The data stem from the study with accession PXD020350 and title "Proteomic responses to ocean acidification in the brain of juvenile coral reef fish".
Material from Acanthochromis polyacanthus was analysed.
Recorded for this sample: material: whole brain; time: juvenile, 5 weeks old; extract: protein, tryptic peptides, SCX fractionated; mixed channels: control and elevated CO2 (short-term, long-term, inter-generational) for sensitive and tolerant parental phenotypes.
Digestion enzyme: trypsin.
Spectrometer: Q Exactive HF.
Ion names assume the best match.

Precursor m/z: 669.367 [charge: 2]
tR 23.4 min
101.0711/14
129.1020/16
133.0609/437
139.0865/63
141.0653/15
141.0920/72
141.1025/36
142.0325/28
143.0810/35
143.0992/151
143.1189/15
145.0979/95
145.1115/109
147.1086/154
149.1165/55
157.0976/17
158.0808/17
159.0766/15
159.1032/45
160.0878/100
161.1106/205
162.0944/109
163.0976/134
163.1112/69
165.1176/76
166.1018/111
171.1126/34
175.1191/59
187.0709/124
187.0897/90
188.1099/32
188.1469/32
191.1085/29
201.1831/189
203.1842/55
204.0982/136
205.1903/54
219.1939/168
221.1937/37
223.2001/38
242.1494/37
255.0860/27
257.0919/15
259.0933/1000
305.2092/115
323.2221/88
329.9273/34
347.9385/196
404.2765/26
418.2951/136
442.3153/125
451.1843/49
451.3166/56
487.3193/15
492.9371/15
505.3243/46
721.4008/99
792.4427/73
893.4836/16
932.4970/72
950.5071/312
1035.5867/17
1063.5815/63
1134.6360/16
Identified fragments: 133.0609 (y1 +N); 204.0982 (y2 +A); 418.2951 (b1 +(+304.21)-L); 505.3243 (b2 +S); 721.4008 (b4 +SE); 792.4427 (b5 +A); 893.4836 (b6 +T); 950.5071 (b7 +G); 1063.5815 (b8 +L); 1134.6360 (b9 +A); 187.0709 (y2-NH3); 487.3193 (b2-H2O); 932.4970 (b7-H2O); 242.1494 (int(GLA)); 305.2092 (intact tag)
ID: (+304.21)-LSSEATGLAAN [99%]
Molecular formula: C49[13C]7H96N15[15N]O21
Explained intensity: 29%
Bonds covered: 9 of 10
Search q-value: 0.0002
Stretches of unproven order: S3-E4